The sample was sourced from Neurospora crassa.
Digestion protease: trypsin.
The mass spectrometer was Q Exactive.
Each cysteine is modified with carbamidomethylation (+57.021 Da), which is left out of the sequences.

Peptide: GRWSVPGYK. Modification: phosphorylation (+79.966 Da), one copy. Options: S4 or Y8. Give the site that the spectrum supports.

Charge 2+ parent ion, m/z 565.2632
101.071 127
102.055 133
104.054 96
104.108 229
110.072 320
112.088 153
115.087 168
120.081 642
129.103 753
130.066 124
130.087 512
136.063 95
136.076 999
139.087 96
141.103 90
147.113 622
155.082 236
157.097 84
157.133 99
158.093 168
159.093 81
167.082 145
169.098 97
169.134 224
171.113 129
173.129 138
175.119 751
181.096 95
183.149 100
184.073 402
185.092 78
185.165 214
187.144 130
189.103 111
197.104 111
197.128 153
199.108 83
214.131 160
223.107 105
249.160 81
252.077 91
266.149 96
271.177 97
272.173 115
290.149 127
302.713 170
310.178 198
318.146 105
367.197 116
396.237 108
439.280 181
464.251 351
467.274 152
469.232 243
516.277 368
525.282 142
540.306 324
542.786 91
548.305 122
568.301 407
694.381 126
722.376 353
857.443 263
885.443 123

Localized to S4: GRWS(ph)VPGYK. The signal assigned to y2 at 310.178, y3 at 367.197 and y4 at 464.251 is compatible with S4 and not with Y8.

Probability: 0.99
Matched peaks: {"112.088": "imm R-NH3", "129.103": "y1-H2O", "130.087": "y1-NH3", "136.076": "imm Y", "147.113": "y1", "159.093": "imm W", "197.104": "b2-NH3", "214.131": "b2", "310.178": "y2", "318.146": "internal-PGY", "367.197": "y3", "464.251": "y4", "469.232": "b4-H3PO4", "516.277": "precursor-H3PO4^2", "568.301": "b5-H3PO4", "722.376": "b7-H3PO4", "885.443": "b8-H3PO4"}